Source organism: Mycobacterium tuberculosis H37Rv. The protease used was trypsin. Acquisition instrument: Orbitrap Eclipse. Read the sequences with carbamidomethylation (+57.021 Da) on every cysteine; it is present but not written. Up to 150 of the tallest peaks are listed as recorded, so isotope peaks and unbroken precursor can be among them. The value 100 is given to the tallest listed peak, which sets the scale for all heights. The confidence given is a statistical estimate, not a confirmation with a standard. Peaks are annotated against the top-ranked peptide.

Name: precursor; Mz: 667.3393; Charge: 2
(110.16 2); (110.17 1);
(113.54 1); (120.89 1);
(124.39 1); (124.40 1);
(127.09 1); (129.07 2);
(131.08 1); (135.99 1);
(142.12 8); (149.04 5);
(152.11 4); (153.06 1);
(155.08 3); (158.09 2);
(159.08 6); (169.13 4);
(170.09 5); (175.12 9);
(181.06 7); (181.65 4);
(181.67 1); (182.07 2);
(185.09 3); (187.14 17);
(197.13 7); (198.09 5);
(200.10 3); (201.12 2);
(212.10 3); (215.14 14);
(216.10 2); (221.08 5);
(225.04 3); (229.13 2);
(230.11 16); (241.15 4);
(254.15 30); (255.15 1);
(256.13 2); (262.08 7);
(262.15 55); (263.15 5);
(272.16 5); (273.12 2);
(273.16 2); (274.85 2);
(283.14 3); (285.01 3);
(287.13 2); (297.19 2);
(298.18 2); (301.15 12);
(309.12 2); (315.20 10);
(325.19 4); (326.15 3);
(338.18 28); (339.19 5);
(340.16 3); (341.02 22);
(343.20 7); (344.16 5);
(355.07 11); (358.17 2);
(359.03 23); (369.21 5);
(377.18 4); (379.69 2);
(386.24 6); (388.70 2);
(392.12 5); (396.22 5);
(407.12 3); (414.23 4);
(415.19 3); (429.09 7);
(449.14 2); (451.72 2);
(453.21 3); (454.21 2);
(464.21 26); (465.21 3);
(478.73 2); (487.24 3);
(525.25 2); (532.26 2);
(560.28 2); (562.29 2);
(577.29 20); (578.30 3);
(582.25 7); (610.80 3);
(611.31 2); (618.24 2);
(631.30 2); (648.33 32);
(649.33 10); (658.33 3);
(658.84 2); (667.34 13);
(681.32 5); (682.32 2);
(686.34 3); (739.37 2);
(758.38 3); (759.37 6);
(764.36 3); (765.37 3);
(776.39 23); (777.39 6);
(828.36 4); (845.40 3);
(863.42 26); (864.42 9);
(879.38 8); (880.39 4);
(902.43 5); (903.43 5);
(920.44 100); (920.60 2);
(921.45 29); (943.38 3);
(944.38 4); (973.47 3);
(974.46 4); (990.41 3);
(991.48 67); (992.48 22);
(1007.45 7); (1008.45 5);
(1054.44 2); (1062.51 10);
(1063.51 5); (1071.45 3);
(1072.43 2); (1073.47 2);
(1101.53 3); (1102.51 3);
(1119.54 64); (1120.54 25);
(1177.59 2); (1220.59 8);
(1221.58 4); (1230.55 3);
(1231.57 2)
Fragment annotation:
175.12 y1 +R
262.15 y2 +S
377.18 y3 +D
464.21 y4 +S
577.29 y5 +I
648.33 y6 +A
776.39 y7 +Q
388.70 y7++
863.42 y8 +S
920.44 y9 +G
991.48 y10 +A
1062.51 y11 +A
1119.54 y12 +G
560.28 y12++
1220.59 y13 +T
610.80 y13++
215.14 b2 +LT
272.16 b3 +G
343.20 b4 +A
414.23 b5 +A
686.34 b8 +GSQ
158.09 y1-NH3
631.30 y6-NH3
758.38 y7-H2O
759.37 y7-NH3
379.69 y7-H2O++
845.40 y8-H2O
902.43 y9-H2O
451.72 y9-H2O++
973.47 y10-H2O
974.46 y10-NH3
487.24 y10-H2O++
1101.53 y12-H2O
1102.51 y12-NH3
197.13 b2-H2O
254.15 b3-H2O
325.19 b4-H2O
396.22 b5-H2O
739.37 b9-H2O
187.14 a2
315.20 a4
386.24 a5
658.33 precursor-H2O++
667.34 precursor++
129.07 internal-GA
131.08 internal-TG-CO
159.08 internal-TG
198.09 internal-SQ-H2O
200.10 internal-QA
201.12 internal-IS
212.10 internal-TGA-H2O
216.10 internal-SQ
230.11 internal-TGA
273.12 internal-GSQ
287.13 internal-SQA
301.15 internal-TGAA
344.16 internal-AGSQ
255.15 b3-H2O M+1
263.15 y2 M+1
465.21 y4 M+1
578.30 y5 M+1
611.31 y13++ M+1
658.84 precursor-H2O++ M+1
777.39 y7 M+1
864.42 y8 M+1
903.43 y9-H2O M+1
921.45 y9 M+1
992.48 y10 M+1
1063.51 y11 M+1
1120.54 y12 M+1
1221.58 y13 M+1
Top hit: LTGAAGSQAISDSR
Probability correct: 99%
Mods: none
Molecular formula: C53H92N18O22
Calculated monoisotopic mass: 1332.6634 Da
Mass error: +0.5 ppm
Explained intensity: 72%
Protein: Uncharacterized protein Rv1836c (Rv1836c, P9WLQ9)
Precursor neutral mass: 1332.664 Da
Residues the ladder does not order: none
Likely interfering peptide: NM[+15.9949]QDM[+15.9949]VEDYR [z=2] - b2 262.08, y2 338.18, y3 453.21, y4 582.25, y5 681.32, y6 828.36, y7 943.38